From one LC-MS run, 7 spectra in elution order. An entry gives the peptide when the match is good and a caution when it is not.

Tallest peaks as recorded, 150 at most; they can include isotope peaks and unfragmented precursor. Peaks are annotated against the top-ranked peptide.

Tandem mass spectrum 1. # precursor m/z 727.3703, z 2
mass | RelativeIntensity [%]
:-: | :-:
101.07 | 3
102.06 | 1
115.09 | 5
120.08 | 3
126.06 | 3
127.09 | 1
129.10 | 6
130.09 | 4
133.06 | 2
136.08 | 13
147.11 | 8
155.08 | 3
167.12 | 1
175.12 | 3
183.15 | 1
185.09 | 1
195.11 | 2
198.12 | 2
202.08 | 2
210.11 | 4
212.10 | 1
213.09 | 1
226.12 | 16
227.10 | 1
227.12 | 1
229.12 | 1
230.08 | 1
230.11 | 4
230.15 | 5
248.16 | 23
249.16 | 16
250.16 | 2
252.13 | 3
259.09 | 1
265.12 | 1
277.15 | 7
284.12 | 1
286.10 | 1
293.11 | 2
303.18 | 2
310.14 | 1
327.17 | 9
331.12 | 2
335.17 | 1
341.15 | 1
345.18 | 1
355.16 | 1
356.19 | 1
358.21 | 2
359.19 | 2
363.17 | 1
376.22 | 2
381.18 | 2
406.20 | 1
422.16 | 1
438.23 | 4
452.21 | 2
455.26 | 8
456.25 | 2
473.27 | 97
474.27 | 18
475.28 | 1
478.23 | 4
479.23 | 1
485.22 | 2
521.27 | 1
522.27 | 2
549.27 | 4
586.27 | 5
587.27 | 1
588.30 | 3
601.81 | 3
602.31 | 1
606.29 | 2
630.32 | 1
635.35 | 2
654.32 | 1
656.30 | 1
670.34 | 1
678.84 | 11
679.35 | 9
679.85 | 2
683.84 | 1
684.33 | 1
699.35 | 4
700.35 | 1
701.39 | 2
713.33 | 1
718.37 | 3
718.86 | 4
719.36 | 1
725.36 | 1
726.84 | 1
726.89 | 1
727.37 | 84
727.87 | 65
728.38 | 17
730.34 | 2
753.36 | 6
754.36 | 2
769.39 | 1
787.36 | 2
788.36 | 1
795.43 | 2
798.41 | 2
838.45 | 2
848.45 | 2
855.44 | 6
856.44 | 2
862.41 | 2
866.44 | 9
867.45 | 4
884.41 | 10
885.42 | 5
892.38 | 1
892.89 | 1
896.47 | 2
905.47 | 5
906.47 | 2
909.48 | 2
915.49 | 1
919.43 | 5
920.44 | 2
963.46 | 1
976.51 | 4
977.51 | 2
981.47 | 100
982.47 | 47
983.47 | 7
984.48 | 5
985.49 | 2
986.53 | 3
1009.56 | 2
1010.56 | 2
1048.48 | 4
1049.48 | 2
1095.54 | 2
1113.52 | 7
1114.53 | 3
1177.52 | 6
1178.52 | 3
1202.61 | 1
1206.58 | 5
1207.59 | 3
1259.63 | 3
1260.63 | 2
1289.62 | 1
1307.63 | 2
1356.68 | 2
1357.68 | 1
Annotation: no assignments
Interpretation: no confident match

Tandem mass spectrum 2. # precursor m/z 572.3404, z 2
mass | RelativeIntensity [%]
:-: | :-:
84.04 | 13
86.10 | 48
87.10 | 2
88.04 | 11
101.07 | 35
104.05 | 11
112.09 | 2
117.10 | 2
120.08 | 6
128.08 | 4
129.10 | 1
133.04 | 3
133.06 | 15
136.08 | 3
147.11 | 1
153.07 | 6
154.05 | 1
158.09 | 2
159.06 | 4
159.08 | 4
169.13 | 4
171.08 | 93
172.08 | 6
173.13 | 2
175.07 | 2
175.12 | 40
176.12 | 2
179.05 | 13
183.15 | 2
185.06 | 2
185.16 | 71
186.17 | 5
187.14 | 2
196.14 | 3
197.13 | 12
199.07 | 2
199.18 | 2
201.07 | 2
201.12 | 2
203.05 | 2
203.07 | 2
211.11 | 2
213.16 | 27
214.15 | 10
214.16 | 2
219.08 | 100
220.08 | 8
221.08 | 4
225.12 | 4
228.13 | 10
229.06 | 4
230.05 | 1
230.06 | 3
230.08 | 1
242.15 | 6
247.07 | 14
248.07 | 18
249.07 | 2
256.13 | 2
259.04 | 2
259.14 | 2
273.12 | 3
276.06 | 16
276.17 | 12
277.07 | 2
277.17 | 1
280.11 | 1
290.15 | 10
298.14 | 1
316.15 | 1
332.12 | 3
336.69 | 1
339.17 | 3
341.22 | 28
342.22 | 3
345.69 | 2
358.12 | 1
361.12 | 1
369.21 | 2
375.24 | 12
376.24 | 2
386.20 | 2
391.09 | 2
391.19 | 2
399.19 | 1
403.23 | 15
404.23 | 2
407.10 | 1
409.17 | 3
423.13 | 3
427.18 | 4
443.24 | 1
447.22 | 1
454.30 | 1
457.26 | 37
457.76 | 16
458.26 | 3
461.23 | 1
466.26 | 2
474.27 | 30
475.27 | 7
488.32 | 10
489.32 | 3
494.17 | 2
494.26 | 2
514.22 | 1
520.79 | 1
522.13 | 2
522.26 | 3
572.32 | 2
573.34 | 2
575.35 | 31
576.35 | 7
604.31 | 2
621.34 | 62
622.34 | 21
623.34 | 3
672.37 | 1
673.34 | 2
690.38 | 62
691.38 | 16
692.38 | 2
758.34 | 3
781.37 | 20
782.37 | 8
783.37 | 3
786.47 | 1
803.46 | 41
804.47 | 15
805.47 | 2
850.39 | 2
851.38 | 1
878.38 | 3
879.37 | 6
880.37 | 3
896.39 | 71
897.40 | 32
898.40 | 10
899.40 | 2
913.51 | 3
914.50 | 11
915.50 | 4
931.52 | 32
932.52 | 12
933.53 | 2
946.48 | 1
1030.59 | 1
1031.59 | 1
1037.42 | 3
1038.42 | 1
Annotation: no assignments
Interpretation: none found

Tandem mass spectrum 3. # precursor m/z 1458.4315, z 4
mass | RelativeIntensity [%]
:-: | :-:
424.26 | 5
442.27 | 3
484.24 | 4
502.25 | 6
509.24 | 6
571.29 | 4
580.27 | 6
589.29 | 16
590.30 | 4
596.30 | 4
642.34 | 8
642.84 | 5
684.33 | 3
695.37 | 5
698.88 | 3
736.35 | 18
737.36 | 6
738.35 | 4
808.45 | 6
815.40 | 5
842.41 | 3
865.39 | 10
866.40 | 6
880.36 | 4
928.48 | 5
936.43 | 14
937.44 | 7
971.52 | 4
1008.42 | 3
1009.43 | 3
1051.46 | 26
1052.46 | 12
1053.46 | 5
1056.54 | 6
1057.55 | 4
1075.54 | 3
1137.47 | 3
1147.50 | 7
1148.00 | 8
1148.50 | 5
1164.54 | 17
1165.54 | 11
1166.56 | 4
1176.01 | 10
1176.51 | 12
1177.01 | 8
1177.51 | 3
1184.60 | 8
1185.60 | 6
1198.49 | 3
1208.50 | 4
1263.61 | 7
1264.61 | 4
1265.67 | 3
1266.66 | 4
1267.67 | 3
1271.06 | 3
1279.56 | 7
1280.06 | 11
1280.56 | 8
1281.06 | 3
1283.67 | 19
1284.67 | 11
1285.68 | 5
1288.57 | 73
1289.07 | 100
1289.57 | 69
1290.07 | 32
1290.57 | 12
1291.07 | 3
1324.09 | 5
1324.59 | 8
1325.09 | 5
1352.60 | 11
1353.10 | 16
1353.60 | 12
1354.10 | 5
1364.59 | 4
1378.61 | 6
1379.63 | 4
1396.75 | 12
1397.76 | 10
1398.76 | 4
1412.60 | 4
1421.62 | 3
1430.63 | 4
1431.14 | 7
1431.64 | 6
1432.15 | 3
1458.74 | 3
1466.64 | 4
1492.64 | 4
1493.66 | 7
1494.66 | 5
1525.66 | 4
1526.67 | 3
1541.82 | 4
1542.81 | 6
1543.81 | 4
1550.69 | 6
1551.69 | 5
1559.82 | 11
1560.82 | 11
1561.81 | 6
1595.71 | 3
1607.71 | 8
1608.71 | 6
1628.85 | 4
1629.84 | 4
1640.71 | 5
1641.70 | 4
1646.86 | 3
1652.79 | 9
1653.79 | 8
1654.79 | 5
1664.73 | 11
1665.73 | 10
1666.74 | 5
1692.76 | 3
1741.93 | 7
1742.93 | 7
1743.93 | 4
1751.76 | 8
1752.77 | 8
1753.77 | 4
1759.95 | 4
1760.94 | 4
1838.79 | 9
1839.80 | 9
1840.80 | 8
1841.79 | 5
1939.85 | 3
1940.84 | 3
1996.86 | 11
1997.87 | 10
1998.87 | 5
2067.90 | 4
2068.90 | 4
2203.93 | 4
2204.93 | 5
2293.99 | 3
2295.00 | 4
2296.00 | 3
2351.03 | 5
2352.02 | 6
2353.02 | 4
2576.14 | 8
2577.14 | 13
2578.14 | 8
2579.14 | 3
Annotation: no assignments
Interpretation: unidentified

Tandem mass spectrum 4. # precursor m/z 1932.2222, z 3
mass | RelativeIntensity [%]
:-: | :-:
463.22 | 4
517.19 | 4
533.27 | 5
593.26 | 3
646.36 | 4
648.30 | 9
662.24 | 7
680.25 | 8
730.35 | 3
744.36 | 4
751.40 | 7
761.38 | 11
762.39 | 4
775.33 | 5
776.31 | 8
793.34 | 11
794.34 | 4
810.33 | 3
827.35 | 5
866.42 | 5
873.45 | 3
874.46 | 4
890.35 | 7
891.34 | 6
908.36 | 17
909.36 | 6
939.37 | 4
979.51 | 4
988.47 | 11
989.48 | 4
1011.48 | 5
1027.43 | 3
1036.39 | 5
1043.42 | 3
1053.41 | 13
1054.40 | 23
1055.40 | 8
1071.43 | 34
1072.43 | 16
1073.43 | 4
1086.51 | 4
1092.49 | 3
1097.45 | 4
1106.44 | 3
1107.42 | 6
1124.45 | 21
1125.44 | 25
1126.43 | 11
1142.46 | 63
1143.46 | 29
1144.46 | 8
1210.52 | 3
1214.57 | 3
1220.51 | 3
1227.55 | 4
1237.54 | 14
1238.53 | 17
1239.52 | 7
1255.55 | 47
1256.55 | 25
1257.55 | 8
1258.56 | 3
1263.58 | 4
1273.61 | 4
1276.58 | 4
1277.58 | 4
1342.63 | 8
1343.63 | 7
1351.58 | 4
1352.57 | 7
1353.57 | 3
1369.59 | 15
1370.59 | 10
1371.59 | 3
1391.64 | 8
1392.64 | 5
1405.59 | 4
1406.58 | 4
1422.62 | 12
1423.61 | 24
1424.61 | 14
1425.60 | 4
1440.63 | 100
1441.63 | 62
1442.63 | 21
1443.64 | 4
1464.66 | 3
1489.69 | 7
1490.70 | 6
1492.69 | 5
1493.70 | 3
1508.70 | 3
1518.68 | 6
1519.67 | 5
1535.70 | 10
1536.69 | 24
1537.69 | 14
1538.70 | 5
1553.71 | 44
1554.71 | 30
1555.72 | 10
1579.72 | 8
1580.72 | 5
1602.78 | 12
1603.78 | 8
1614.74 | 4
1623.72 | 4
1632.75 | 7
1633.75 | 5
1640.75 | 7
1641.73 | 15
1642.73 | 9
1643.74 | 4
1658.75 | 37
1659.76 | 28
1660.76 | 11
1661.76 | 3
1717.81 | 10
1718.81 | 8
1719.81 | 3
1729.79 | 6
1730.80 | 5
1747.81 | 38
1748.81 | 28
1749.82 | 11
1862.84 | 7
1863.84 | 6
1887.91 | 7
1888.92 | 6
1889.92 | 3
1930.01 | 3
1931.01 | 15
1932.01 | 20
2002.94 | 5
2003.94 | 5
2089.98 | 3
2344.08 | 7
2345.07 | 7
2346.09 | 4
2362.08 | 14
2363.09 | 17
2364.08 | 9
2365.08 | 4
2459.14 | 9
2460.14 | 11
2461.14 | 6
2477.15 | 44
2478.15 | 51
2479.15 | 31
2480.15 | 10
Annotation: no assignments
Interpretation: no peptide assigned

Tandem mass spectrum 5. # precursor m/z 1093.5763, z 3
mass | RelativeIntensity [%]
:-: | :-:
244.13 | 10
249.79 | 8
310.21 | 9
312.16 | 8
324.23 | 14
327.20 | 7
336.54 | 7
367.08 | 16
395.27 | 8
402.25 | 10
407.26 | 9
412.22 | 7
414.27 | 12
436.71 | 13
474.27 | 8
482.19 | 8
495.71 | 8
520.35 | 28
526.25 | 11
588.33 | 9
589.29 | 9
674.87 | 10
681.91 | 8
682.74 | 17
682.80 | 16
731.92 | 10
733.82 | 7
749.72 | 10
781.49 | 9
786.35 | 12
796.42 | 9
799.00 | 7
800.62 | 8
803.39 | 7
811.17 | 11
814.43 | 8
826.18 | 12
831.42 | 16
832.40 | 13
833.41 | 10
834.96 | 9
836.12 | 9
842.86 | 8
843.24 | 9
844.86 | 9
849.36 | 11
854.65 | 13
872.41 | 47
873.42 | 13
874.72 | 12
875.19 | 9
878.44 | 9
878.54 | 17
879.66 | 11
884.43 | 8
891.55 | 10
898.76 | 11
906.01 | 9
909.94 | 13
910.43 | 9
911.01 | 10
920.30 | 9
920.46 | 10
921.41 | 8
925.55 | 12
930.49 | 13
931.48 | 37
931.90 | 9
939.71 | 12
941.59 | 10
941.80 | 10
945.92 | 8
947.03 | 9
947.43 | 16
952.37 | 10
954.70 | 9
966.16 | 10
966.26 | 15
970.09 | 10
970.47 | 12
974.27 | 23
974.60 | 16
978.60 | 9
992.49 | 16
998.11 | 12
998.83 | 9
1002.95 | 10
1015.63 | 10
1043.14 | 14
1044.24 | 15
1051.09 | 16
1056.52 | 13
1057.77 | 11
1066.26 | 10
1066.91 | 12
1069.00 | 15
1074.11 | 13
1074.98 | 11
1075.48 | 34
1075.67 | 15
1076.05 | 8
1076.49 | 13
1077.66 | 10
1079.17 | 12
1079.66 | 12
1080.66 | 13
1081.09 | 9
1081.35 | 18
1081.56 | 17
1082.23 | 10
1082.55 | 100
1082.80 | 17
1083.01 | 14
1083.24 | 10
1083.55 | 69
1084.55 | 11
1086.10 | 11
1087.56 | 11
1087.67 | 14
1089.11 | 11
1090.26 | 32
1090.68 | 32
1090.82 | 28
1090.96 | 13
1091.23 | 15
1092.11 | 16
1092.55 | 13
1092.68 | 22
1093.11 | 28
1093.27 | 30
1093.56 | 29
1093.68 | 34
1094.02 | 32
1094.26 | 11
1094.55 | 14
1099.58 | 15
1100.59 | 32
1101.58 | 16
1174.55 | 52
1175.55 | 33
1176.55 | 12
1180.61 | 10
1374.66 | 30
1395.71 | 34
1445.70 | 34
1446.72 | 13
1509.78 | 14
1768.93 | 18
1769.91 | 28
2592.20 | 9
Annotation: no assignments
Interpretation: no peptide assigned
Some peaks fit a peptide that may have been co-isolated: TAAISALGELGNPEALPLLASLVQDEDWQVR, charge 3, m/z 1092.91; its peaks: 244.13 [b3]; 402.25 [y3]; 588.33 [y4]; 814.43 [b9]; 832.40 [y6]; 1075.48 [y8]; 1174.55 [y9]; 1374.66 [y11]; 1395.71 [b15]; 1445.70 [y12]; 1768.93 [y15]

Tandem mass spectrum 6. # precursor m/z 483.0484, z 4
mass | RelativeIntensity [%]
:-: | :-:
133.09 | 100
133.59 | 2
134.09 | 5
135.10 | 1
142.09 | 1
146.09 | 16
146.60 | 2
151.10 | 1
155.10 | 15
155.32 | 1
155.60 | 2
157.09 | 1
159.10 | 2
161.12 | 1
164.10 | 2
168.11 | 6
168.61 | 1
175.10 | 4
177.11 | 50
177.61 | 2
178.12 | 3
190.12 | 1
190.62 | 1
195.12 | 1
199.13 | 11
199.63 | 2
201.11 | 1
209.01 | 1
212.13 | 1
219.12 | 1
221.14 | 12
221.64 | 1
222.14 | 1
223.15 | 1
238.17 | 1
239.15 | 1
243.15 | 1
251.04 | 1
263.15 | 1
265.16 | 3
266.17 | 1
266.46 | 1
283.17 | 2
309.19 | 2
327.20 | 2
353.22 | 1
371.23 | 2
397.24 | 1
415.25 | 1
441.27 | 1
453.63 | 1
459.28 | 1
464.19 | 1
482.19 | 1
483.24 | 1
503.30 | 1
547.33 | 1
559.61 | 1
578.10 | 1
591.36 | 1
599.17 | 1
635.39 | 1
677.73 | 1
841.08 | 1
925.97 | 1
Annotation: no assignments
Interpretation: no confident match

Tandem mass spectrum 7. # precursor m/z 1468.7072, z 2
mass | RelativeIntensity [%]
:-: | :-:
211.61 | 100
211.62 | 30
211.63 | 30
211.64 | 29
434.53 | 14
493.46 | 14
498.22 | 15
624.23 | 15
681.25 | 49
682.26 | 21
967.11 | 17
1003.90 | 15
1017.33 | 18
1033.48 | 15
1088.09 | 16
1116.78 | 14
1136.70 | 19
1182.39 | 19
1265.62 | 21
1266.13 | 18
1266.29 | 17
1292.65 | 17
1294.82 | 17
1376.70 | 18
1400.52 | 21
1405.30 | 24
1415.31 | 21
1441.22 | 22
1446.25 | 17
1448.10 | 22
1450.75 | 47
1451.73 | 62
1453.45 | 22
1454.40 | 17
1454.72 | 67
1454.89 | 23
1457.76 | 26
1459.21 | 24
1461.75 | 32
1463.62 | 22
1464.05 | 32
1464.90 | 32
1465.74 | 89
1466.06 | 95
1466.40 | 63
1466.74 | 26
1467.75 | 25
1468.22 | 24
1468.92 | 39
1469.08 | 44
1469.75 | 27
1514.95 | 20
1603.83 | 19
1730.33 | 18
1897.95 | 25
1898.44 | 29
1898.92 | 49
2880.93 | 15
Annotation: no assignments
Interpretation: not identified

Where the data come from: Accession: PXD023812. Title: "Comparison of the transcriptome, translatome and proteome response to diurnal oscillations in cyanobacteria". Organism: Synechocystis sp. PCC 6803 substr. GT-I. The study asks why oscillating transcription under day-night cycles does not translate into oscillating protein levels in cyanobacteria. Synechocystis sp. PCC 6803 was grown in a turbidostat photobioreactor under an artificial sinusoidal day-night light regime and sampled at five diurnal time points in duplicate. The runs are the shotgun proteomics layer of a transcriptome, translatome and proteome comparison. Conditions of this sample: strain: PCC 6803 substrain GT-I; material: cells; medium: BG-11; setting: turbidostat photobioreactor, artificial day-night light regime, 7% CO2. The enzyme used for digestion was trypsin. The instrument was Q Exactive HF, and the fragmentation method was HCD.